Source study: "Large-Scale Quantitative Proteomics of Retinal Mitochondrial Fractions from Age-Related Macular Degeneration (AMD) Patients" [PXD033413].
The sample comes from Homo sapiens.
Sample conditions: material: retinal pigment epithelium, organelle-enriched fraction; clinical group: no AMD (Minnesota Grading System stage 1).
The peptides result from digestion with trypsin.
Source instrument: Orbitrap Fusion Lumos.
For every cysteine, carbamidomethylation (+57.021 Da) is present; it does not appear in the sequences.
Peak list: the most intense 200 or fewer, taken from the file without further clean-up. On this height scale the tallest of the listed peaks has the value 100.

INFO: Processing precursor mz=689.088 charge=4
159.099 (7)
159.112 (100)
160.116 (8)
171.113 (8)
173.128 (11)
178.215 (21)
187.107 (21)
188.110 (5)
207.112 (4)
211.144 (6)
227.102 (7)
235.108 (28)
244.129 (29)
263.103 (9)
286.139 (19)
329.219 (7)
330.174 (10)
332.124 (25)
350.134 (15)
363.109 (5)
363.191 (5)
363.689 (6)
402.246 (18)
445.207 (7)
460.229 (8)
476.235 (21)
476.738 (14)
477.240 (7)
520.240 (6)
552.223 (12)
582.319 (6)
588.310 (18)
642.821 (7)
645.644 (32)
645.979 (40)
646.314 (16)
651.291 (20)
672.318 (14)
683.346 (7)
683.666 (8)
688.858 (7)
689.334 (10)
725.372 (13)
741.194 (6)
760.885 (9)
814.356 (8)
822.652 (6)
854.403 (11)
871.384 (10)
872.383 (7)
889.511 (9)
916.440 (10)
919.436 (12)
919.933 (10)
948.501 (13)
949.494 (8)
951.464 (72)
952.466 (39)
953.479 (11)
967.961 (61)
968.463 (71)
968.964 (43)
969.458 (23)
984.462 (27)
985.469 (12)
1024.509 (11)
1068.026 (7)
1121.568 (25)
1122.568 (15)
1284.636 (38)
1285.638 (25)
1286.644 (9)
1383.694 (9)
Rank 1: SVGLDFSLPGMEHVYGIPEHADNLR
Chance of being right: 99%
Lower-ranked matches: none found
Intensity explained: 79%
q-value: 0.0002
Taxon: Homo sapiens
Order not fixed by the main ion series: S1-V2, L4-F6, G10-E12, G16-I17, A21-D22, N23-R25
Peak identities:
159.112 → a2
160.116 → a2+i
171.113 → GL internal
187.107 → b2
188.110 → b2+i
207.112 → FS-CO internal
211.144 → LP internal
227.102 → PE internal
235.108 → FS internal
244.129 → b3
263.103 → DF internal
286.139 → GLD internal
332.124 → DFS-H2O internal
350.134 → DFS internal
363.191 → y6^2
402.246 → y3
476.235 → y8^2
476.738 → y8^2+i
477.240 → y8^2+2i
552.223 → PGMEH internal
588.310 → y5
642.821 → y11^2
645.644 → y17^3
645.979 → y17^3+i
646.314 → y17^3+2i
651.291 → PGMEHV internal
683.346 → y18^3
725.372 → y6
760.885 → y13^2
854.403 → y7
919.436 → y16^2
919.933 → y16^2+i
951.464 → y8
952.466 → y8+i
967.961 → y17^2
968.463 → y17^2+i
968.964 → y17^2+2i
969.458 → y17^2+3i
1024.509 → y18^2
1068.026 → y19^2
1121.568 → y10
1122.568 → y10+i
1284.636 → y11
1285.638 → y11+i
1286.644 → y11+2i
1383.694 → y12